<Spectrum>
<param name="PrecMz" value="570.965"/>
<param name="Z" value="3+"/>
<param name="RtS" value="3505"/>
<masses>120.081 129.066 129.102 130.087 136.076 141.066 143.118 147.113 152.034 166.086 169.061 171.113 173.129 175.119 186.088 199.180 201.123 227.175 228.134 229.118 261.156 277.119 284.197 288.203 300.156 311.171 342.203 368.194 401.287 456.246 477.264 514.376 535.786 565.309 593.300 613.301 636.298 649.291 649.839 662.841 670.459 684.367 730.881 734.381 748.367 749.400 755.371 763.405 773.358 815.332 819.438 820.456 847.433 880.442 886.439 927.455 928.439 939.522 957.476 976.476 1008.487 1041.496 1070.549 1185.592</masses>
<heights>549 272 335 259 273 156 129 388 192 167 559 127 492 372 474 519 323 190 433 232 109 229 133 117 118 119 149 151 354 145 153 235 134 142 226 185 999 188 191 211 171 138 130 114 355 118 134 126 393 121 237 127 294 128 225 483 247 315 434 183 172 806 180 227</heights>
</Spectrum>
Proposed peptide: GQGGLLDIALHPNYDK
Estimated probability: 0.99
Modifications: none; Chemical formula: C76H119N21O24; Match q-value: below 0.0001; Measured neutral mass: 1709.873 Da; Order taken from the database: G1-Q2, G3-L5, P12-D15
Peak assignments:
129.102: y1-H2O
130.087: y1-NH3
136.076: immonium Y
147.113: y1
169.061: b2-NH3
186.088: b2
228.134: internal GGL
284.197: internal GLL
300.156: internal DIA
535.786: y9^2
593.300: y10^2
636.298: y5
649.839: y11^2
763.405: y14^2
773.358: y6
886.439: y7
957.476: y8
1185.592: y10
Further peaks fit a co-eluting peptide: ILDRGEAGDNVGILLR, charge 3, m/z 570.99; its peaks: y1 175.119, b2 227.175, y2 288.203, b3 342.203, y3 401.287, y6 670.459, b6 684.367, b9 927.455, b10 1041.496

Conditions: The material is from Maribacter sp. MAR_2009_72. The sample: strain: MAR_2009_72 (DSM 29384); material: cells; medium: HaHa_100V with 0.3 g/L casamino acids; treatment: galactose; dose: 2 g/L; time: harvest at OD600 0.25. The sample was digested using trypsin. Data were collected with HCD fragmentation on Q Exactive HF.